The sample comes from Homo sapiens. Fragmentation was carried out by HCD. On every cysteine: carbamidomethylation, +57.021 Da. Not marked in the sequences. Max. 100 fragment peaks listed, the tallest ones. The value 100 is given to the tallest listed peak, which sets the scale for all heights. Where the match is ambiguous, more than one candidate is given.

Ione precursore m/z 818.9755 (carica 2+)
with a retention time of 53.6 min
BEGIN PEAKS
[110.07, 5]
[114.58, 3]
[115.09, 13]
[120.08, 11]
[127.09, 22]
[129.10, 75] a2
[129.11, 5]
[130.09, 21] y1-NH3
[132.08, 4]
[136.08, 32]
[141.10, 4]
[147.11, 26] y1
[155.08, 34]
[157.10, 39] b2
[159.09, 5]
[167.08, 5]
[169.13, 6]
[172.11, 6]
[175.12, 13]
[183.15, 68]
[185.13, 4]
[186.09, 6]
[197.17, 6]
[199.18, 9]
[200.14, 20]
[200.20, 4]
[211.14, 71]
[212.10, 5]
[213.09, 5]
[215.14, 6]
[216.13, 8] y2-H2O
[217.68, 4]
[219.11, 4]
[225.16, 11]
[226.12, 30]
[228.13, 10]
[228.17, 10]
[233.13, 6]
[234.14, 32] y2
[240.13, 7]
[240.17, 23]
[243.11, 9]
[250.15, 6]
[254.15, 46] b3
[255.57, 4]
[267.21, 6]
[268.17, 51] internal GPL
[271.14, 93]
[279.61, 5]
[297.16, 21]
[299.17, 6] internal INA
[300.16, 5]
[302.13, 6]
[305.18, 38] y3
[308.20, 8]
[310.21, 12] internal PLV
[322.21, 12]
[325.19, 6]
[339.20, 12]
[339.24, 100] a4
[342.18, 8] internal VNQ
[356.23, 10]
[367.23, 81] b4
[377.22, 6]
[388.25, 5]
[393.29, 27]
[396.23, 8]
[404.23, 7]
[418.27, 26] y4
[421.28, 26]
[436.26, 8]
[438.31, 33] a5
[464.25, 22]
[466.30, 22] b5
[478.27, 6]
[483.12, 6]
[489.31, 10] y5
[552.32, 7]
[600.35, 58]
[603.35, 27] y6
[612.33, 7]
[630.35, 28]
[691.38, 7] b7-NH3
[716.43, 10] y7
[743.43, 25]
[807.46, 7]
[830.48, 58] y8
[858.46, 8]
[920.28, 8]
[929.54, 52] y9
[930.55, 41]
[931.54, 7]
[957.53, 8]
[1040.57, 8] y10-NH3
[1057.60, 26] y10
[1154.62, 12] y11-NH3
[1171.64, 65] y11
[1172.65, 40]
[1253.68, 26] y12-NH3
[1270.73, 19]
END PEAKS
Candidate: VGPLVNQVNINALASK
Reliability: very strong
Mods: none; Error: +3.4 ppm; Bond coverage: 14 of 15; Protein's organism: Homo sapiens; Order not fixed by the main ion series: V1-G2